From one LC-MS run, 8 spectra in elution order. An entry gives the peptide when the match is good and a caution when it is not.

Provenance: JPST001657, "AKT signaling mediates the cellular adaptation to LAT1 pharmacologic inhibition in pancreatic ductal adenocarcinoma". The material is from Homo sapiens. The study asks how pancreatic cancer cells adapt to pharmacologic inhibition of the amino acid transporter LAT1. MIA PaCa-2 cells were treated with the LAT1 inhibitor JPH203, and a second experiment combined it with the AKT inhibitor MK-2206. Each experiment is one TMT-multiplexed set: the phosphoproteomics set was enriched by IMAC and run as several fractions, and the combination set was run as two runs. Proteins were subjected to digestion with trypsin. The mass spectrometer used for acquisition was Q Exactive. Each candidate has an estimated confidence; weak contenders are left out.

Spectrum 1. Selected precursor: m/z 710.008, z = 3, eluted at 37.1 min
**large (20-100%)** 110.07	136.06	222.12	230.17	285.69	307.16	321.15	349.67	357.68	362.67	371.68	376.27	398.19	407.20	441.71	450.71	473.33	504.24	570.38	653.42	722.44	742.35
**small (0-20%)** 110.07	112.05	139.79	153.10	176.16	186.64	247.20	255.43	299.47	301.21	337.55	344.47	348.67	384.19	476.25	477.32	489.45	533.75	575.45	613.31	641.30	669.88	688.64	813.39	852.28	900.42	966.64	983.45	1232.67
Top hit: [TMT6plex]-NC[Carbamidomethyl]HTASTTTSST[Phospho]PPK[TMT6plex]
How sure: 80%
Alternatives: [TMT6plex]-NC[Carbamidomethyl]HTASTTTSS[Phospho]TPPK[TMT6plex] [5%]; [TMT6plex]-NC[Carbamidomethyl]HTASTTTS[Phospho]STPPK[TMT6plex] [5%]
Too few site-determining ions to place the modification firmly.
Source protein: G-protein-signaling modulator 2 (GPSM2, P81274)
Protein positions: 515-529
Assignments for the first candidate: 376.27: y1, 473.33: y2, 570.38: y3, 285.69: y3(2+), 504.24: b2, 641.30: b3, 321.15: b3(2+), 742.35: b4, 371.68: b4(2+), 813.39: b5, 407.20: b5(2+), 900.42: b6, 450.71: b6(2+), 653.42: y4-H3PO4, 362.67: b4-H2O(2+), 398.19: b5-H2O(2+), 441.71: b6-H2O(2+), 983.45: b7-H2O, 476.25: a2, 613.31: a3, 110.07: immonium H, 230.17: tag ion

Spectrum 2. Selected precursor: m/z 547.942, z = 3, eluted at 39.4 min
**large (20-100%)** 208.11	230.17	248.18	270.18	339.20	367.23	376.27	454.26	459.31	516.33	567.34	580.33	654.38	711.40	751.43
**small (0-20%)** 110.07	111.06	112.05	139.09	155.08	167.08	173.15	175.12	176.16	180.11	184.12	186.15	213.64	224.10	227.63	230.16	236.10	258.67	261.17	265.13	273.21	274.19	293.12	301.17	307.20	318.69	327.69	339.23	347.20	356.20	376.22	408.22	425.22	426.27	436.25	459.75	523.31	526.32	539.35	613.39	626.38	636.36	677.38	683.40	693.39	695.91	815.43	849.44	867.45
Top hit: [TMT6plex]-HSLSGSS[Phospho]PGM[Oxidation]K[TMT6plex]
How sure: 75%
Alternatives: [TMT6plex]-HSLSGS[Phospho]SPGM[Oxidation]K[TMT6plex] [20%]
Too few site-determining ions to place the modification firmly.
Source protein: Serine/arginine repetitive matrix protein 2 (SRRM2, Q9UQ35)
Protein positions: 1457-1467
Assignments for the first candidate: 376.27: y1, 523.31: y2, 580.33: y3, 677.38: y4, 339.20: y4(2+), 367.23: b1, 184.12: b1(2+), 454.26: b2, 227.63: b2(2+), 567.34: b3, 654.38: b4, 327.69: b4(2+), 711.40: b5, 356.20: b5(2+), 459.31: y2-CH4SO, 516.33: y3-CH4SO, 613.39: y4-CH4SO, 307.20: y4-CH4SO(2+), 436.25: b2-H2O, 636.36: b4-H2O, 318.69: b4-H2O(2+), 693.39: b5-H2O, 347.20: b5-H2O(2+), 867.45: b7-H3PO4, 339.23: a1, 426.27: a2, 539.35: a3, 626.38: a4, 683.40: a5, 155.08: internal PG, 110.07: immonium H, 230.17: tag ion

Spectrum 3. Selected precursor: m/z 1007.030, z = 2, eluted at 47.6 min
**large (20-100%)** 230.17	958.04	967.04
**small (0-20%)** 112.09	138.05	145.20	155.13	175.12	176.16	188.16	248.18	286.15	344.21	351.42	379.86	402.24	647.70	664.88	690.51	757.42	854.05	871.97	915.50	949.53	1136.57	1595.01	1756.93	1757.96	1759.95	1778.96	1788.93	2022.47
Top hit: [TMT6plex]-NK[TMT6plex]S[Phospho]TESLQANVQR
How sure: 55%
Alternatives: [TMT6plex]-NK[TMT6plex]ST[Phospho]ESLQANVQR [35%]
Too few site-determining ions to place the modification firmly.
Source protein: Large ribosomal subunit protein eL13 (RPL13, P26373)
Protein positions: 104-116
Assignments for the first candidate: 175.12: y1, 402.24: y3, 915.50: y8, 344.21: b1, 286.15: y2-NH3, 664.88: b8-H3PO4(2+), 757.42: b10-H3PO4(2+), 958.04: precursor-H3PO4(2+), 112.09: immonium R-NH3, 230.17: tag ion

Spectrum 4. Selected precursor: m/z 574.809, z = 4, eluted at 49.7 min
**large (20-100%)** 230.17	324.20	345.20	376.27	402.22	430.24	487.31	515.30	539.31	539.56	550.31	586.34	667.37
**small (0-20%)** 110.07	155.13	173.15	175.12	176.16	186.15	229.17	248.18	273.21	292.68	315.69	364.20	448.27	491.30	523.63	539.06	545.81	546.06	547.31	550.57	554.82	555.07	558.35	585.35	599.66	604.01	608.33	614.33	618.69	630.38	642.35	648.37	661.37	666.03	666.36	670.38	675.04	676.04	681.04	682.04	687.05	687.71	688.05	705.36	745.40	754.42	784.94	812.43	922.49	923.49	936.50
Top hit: [TMT6plex]-DGLAPEK[TMT6plex]TS[Phospho]PDRDK[TMT6plex]
How sure: 85%
Alternatives: [TMT6plex]-DGLAPEK[TMT6plex]T[Phospho]SPDRDK[TMT6plex] [15%]
Too few site-determining ions to place the modification firmly.
Monoisotopic mass: 2295.2080 Da
Source protein: Arginine/serine-rich coiled-coil protein 2 (RSRC2, Q7L4I2)
Protein positions: 9-22
Residues whose order the peaks leave open: P5-E6, T8-S9, P10-D11
Assignments for the first candidate: 376.27: y1, 491.30: y2, 324.20: y3(2+), 430.24: y5(2+), 345.20: b1, 402.22: b2, 515.30: b3, 586.34: b4, 812.43: b6, 585.35: b7(2+), 630.38: y3-NH3, 315.69: y3-NH3(2+), 745.40: y4-NH3, 670.38: b9-H3PO4(2+), 487.31: a3, 558.35: a4, 550.31: precursor-H3PO4(4+), 230.17: tag ion, 550.57: precursor-H3PO4(4+) M+1

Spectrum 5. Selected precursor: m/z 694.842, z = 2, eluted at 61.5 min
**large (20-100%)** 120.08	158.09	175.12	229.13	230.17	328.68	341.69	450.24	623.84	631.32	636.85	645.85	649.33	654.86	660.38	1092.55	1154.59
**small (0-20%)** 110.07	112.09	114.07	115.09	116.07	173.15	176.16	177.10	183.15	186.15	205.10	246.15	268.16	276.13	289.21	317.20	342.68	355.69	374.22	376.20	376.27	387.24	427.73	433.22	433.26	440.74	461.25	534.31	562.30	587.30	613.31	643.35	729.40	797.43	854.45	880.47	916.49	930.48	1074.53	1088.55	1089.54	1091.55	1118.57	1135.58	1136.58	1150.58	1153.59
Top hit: [TMT6plex]-SGSTS[Phospho]PLGFAR
How sure: 99%
Alternatives: none close
Monoisotopic mass: 1387.6700 Da
Source protein: Serine/threonine-protein kinase ULK1 (ULK1, O75385)
Protein positions: 465-475
Residues whose order the peaks leave open: P6-L7, G8-F9
Assignments: 175.12: y1, 246.15: y2, 450.24: y4, 660.38: y6, 317.20: b1, 374.22: b2, 461.25: b3, 562.30: b4, 158.09: y1-NH3, 229.13: y2-NH3, 376.20: y3-NH3, 433.22: y4-NH3, 643.35: y6-NH3, 729.40: y7-H3PO4, 631.32: b5-H3PO4, 289.21: a1, 433.26: a3, 534.31: a4, 645.85: precursor-H3PO4(2+), 268.16: internal PLG, 276.13: internal GFA, 112.09: immonium R-NH3, 120.08: immonium F, 230.17: tag ion

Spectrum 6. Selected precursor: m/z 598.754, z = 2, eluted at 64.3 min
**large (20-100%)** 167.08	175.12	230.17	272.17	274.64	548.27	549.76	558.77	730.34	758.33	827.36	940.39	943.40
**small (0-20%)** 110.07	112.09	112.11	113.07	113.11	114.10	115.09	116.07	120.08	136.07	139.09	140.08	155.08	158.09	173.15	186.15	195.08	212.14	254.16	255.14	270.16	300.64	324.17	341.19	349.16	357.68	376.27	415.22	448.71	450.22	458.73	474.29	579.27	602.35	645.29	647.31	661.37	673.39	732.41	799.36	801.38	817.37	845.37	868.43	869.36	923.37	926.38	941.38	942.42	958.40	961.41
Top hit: [TMT6plex]-LS[Phospho]TM[Oxidation]S[Phospho]PR
How sure: 60%
Alternatives: [TMT6plex]-LST[Phospho]M[Oxidation]S[Phospho]PR [35%]
Too few site-determining ions to place the modification firmly.
Source protein: MORC family CW-type zinc finger protein 4 (MORC4, Q8TE76)
Protein positions: 32-38
Assignments for the first candidate: 175.12: y1, 272.17: y2, 758.33: b4, 158.09: y1-NH3, 254.16: y2-H2O, 255.14: y2-NH3, 341.19: y3-H3PO4, 827.36: b5-H3PO4, 730.34: a4, 549.76: precursor-H3PO4(2+), 112.09: immonium R-NH3, 230.17: tag ion

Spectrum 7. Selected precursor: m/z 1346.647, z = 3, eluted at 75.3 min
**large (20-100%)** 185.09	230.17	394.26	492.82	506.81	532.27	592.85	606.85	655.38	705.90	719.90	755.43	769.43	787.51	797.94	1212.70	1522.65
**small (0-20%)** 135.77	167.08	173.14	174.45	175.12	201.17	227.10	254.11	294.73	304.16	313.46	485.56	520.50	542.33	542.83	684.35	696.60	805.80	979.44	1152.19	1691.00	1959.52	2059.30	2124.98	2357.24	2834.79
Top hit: [TMT6plex]-EAK[TMT6plex]PGAAEPEVGVPSSLSPSS[Phospho]PSSSWTETDVEER
How sure: 40%
Alternatives: [TMT6plex]-EAK[TMT6plex]PGAAEPEVGVPSSLS[Phospho]PSSPSSSWTETDVEER [20%]; [TMT6plex]-EAK[TMT6plex]PGAAEPEVGVPS[Phospho]SLSPSSPSSSWTETDVEER [10%]; [TMT6plex]-EAK[TMT6plex]PGAAEPEVGVPSSLSPS[Phospho]SPSSSWTETDVEER [10%]
Too few site-determining ions to place the modification firmly.
Assignments for the first candidate: 175.12: y1, 304.16: y2, 532.27: y4, 1522.65: y13, 787.51: b3, 394.26: b3(2+), 506.81: b6(2+), 542.33: b7(2+), 1212.70: b8, 606.85: b8(2+), 655.38: b9(2+), 719.90: b10(2+), 769.43: b11(2+), 797.94: b12(2+), 167.08: internal PS-H2O, 185.09: internal PS, 227.10: internal EP, 230.17: tag ion, 542.83: b7(2+) M+1

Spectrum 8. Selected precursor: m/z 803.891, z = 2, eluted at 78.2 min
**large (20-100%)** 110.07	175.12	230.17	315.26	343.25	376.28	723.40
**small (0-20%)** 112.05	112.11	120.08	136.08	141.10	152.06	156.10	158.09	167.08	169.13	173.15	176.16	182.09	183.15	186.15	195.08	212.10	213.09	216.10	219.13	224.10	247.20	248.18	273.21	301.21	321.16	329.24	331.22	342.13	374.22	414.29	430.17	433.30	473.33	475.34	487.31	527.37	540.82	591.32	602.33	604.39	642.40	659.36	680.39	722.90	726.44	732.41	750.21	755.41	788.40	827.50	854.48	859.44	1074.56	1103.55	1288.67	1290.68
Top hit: [TMT6plex]-LALDM[Oxidation]EIS[Phospho]AYR
How sure: 98%
Alternatives: none close
Monoisotopic mass: 1605.7677 Da
Source protein: Lamin-B1 (LMNB1, P20700)
Protein positions: 368-378
Residues whose order the peaks leave open: M5-Y10
Assignments: 175.12: y1, 343.25: b1, 414.29: b2, 527.37: b3, 642.40: b4, 158.09: y1-NH3, 321.16: y2-NH3, 591.32: y5-H3PO4, 854.48: b6-CH4SO, 315.26: a1, 136.08: immonium Y, 230.17: tag ion